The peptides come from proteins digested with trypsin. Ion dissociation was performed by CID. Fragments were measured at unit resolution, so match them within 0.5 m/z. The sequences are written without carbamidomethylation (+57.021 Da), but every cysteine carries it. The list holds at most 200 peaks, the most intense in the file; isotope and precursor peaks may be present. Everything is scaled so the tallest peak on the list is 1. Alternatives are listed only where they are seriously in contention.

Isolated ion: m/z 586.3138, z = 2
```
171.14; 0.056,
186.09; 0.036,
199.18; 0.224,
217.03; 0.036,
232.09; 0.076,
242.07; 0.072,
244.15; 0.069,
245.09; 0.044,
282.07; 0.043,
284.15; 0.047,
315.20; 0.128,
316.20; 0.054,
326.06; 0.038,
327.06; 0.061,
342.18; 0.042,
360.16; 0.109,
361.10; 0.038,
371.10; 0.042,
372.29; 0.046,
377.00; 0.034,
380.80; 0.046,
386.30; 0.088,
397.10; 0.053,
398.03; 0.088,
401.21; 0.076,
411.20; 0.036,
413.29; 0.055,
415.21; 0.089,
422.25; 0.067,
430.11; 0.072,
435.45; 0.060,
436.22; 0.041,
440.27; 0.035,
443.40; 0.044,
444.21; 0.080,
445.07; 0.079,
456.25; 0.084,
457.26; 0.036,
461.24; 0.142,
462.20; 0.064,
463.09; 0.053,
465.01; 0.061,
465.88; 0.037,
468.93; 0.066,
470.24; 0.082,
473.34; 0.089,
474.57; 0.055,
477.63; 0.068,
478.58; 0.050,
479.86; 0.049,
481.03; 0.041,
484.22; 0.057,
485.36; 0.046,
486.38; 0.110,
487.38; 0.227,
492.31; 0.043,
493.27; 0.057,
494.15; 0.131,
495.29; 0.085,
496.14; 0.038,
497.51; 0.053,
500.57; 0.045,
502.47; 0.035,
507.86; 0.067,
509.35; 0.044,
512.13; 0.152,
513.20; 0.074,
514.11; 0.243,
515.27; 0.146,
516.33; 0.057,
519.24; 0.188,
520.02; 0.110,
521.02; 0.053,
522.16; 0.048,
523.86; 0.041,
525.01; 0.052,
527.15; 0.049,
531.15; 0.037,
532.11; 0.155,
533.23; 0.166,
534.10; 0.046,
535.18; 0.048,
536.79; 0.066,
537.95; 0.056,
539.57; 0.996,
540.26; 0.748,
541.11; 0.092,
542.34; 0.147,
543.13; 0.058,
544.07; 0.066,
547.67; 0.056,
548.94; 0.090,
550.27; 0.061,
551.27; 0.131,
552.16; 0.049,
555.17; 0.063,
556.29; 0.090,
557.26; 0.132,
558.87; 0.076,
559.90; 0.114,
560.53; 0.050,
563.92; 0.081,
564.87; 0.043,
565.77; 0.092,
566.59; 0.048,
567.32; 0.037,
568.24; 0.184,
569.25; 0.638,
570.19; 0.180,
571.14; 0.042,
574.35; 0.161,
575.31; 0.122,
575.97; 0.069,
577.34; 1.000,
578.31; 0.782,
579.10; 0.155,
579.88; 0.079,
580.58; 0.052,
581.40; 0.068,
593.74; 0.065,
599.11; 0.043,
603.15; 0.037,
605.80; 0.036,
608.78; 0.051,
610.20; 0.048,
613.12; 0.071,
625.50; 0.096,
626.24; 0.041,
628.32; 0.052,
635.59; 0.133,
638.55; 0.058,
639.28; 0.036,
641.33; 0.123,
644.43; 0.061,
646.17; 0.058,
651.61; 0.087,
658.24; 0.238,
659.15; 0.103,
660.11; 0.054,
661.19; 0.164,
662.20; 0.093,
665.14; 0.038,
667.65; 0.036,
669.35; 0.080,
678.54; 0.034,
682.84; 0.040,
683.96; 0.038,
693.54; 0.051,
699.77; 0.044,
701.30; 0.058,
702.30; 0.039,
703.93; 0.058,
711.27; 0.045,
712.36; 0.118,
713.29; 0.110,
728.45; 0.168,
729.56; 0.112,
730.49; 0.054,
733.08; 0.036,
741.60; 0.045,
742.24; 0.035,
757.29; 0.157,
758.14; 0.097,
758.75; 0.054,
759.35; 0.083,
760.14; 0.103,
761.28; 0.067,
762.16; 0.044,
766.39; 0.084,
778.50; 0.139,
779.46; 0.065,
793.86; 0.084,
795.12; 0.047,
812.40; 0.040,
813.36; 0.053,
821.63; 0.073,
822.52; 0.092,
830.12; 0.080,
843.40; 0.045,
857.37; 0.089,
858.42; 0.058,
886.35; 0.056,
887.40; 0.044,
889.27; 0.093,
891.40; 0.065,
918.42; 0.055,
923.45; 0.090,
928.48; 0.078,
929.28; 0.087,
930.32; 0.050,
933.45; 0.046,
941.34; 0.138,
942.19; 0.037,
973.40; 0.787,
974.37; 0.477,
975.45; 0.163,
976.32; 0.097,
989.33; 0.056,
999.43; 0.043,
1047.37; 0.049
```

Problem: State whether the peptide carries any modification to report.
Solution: No, none.

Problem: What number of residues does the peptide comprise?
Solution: Peptide length = 11 residues.

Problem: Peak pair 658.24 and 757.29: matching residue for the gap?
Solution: The spacing of 99.05 matches valine (V), whose residue mass is 99.07.

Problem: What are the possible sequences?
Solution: VVSEVDVEAPK
Reliability: 0.99

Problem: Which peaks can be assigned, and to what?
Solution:
m/z 199.18: b2
m/z 244.15: y2
m/z 315.20: y3
m/z 397.10: b4-H2O
m/z 415.21: b4
m/z 444.21: y4
m/z 487.38: y9 2+
m/z 514.11: b5
m/z 577.34: precursor-H2O 2+
m/z 658.24: y6
m/z 659.15: y6 isotope
m/z 728.45: b7
m/z 757.29: y7
m/z 758.14: y7 isotope
m/z 857.37: b8
m/z 858.42: b8 isotope
m/z 886.35: y8
m/z 928.48: b9
m/z 973.40: y9
m/z 974.37: y9 isotope

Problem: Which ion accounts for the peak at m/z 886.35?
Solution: The ion at m/z 886.35 is y8, corresponding to the last 8 residues (EVDVEAPK), charge 1+.

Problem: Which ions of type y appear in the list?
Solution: y2, y3, y4, y6, y7, y8 and y9.

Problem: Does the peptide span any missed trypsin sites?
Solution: Count: 0.

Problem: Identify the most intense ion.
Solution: That peak, m/z 577.34, is precursor-H2O 2+: the whole peptide after loss of water.